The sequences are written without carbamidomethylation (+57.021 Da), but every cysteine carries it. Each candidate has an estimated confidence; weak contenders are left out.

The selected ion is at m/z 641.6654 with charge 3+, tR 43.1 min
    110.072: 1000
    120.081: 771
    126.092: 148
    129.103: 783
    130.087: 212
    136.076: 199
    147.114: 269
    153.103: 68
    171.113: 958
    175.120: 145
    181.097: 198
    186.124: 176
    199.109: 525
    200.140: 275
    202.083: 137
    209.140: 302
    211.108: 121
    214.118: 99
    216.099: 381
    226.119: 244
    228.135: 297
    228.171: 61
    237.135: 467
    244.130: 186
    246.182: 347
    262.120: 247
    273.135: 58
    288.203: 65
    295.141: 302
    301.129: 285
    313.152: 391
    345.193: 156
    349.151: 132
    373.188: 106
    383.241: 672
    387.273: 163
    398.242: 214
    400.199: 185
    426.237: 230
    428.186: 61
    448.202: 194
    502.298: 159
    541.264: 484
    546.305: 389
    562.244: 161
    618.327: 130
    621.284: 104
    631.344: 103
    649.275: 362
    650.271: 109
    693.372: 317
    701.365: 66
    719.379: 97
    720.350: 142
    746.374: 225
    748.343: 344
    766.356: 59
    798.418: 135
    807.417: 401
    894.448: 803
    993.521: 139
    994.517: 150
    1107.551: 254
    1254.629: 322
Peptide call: PTNLDKFNVSNFYHVK
Reliability: 99%
Modified residues: none
Chemical formula: C89H131N23O25
Theoretical neutral mass: 1921.9686 Da
Precursor mass error: +3.0 ppm
Matched intensity: 80%
Backbone bonds with an ion: 13 of 15
Protein match: RING-type E3 ubiquitin-protein ligase PPIL2 (PPIL2, Q13356)
Position in protein: 161-176
Protein's organism: Homo sapiens
Fragment assignments:
110.072	Imm-H
171.113	a2
894.448	y7
129.103	y1-H2O
120.081	Imm-F
383.241	y3
199.109	b2
541.264	b5
237.135	internal HV
807.417	y6
313.152	b3
546.305	y4
216.099	internal TN
246.182	y2
1254.629	y10
693.372	y5
209.140	internal HV-CO
295.141	b3-H2O
228.135	internal NL
301.129	internal YH
200.140	internal NL-CO
147.114	y1
262.120	internal FN
426.237	b4
398.242	a4
130.087	y1-NH3
136.076	Imm-Y
181.097	b2-H2O
448.202	internal FYH
244.130	internal DK
400.199	internal YHV
186.124	internal NV-CO
562.244	internal NFYH
994.517	y8 isotope
993.521	y8
202.083	internal SN
798.418	b7-H2O
349.151	internal SNF
214.118	internal NV
228.171	y2-H2O
273.135	internal YH-CO

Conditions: The biological source of the sample is Homo sapiens. Fragmentation method: HCD.